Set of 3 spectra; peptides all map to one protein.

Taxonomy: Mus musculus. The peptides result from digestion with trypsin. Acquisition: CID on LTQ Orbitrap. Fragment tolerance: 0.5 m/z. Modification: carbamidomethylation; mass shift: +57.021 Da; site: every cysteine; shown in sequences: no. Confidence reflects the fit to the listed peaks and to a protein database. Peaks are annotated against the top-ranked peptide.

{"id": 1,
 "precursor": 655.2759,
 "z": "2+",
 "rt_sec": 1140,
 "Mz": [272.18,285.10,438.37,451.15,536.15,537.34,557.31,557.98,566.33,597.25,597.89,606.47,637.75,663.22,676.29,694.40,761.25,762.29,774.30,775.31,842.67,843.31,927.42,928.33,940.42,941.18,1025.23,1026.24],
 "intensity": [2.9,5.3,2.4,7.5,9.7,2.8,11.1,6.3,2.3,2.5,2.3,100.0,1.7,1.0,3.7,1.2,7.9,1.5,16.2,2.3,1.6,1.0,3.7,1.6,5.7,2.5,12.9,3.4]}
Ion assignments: 272.18 -> y2 | 536.15 -> y4 | 761.25 -> y6 | 1025.23 -> y8 | 285.10 -> b2 | 774.30 -> b6 | 438.37 -> y4-H3PO4 | 566.33 -> y5-H3PO4 | 663.22 -> y6-H3PO4 | 927.42 -> y8-H3PO4 | 451.15 -> b4-H3PO4 | 676.29 -> b6-H3PO4 | 940.42 -> b8-H3PO4 | 606.47 -> prec-H3PO4 2+ | 537.34 -> y4 M+1 | 762.29 -> y6 M+1 | 775.31 -> b6 M+1 | 1026.24 -> y8 M+1
What it could be:
- RQPS(ph)PQPS(ph)PR	99%

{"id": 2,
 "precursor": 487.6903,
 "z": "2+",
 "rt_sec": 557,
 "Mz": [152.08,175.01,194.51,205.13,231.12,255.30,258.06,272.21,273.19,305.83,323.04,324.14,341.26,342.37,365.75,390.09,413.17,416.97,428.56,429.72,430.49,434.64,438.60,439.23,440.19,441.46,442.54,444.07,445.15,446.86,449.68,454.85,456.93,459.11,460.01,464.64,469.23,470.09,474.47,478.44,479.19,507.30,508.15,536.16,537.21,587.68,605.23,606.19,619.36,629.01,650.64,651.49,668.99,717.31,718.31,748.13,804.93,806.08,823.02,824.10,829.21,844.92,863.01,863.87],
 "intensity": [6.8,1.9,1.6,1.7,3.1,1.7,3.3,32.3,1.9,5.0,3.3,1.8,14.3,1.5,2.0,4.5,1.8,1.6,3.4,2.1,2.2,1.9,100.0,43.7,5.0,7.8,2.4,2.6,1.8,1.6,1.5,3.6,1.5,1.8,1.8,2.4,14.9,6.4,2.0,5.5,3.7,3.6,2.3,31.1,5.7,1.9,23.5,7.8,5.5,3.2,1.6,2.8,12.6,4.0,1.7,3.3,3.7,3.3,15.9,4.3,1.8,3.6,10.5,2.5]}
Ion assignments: 272.21 -> y2 | 717.31 -> y5 | 258.06 -> b2 | 619.36 -> y5-H3PO4 | 605.23 -> b5-H3PO4 | 341.26 -> b3-H3PO4 or y3-H3PO4 | 536.16 -> y4 or b4 | 438.60 -> prec-H3PO4 2+ | 606.19 -> b5-H3PO4 M+1 | 718.31 -> y5 M+1
What it could be:
- KET(ph)PS(ph)PR	99%

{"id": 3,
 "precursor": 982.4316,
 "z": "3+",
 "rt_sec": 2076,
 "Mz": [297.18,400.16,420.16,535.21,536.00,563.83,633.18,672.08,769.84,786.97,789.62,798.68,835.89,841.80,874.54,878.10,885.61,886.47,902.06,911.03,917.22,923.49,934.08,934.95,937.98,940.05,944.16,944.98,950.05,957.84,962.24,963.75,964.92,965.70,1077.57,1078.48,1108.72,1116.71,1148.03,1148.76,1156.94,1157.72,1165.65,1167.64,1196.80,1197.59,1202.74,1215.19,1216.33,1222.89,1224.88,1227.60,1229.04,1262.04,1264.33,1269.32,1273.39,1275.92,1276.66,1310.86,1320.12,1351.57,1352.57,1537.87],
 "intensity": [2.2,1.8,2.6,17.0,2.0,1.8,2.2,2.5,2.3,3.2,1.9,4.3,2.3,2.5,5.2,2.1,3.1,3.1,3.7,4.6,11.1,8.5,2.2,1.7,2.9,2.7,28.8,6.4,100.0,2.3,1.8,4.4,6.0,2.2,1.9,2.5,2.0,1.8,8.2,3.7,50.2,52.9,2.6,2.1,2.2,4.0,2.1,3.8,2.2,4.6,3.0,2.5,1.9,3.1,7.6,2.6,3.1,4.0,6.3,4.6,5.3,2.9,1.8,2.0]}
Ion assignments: 1077.57 -> y9 | 1276.66 -> y11 | 1108.72 -> y20 2+ | 1156.94 -> y21 2+ | 633.18 -> b5 | 769.84 -> b14 2+ | 1148.03 -> y21-H2O 2+ | 1310.86 -> y24-H3PO4 2+ | 917.22 -> y25-H3PO4 3+ | 297.18 -> b3-H3PO4 | 535.21 -> b5-H3PO4 | 885.61 -> b8-H3PO4 | 950.05 -> prec-H3PO4 3+
What it could be:
- VKS(ph)GT(ph)PPRPGSVTNMQADECTATPQR	85%
- VKS(ph)GTPPRPGS(ph)VTNMQADECTATPQR	10%
Localization is not certain.

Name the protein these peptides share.
Serine/arginine repetitive matrix protein 2 (Srrm2, Q8BTI8).